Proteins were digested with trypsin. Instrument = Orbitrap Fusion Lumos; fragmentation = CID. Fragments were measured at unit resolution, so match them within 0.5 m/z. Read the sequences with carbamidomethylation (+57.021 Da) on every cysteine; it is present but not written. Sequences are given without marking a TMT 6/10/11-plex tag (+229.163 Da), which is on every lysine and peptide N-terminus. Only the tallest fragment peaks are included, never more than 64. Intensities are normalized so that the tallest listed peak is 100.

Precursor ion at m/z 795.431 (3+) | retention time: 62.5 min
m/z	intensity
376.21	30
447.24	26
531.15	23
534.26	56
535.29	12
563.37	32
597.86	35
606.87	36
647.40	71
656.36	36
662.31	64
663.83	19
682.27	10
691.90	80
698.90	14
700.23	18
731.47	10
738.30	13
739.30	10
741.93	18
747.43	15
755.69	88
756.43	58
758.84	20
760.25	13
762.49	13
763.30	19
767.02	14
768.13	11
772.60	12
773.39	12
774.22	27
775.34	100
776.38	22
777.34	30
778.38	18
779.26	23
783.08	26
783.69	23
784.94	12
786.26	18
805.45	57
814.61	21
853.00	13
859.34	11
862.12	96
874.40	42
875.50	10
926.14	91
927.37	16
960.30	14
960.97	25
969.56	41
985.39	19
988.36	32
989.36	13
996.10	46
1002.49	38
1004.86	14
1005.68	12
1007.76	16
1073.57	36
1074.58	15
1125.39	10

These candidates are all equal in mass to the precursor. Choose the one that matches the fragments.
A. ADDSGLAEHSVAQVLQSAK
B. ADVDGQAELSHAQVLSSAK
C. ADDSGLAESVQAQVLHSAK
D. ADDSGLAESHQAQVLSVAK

Choice A (ADDSGLAEHSVAQVLQSAK).

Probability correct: 0.99
Peak identities:
ion	m/z
y1	376.21
y2	447.24
b3	531.15
y3	534.26
y3 iso1	535.29
b9^2	563.37
b10-H2O^2	597.86
b10^2	606.87
b11-H2O^2	647.40
b11^2	656.36
y4	662.31
b12^2	691.90
y11^2	698.90
b13^2	755.69
y12^2	763.30
y5	775.34
y5 iso1	776.38
b14^2	805.45
b15-H2O^2	853.00
b7	859.34
b15^2	862.12
y6	874.40
y6 iso1	875.50
b16^2	926.14
b17^2	969.56
b8	988.36
b8 iso1	989.36
b18-H2O^2	996.10
y7	1002.49
b18^2	1004.86
y8	1073.57
y8 iso1	1074.58
b9	1125.39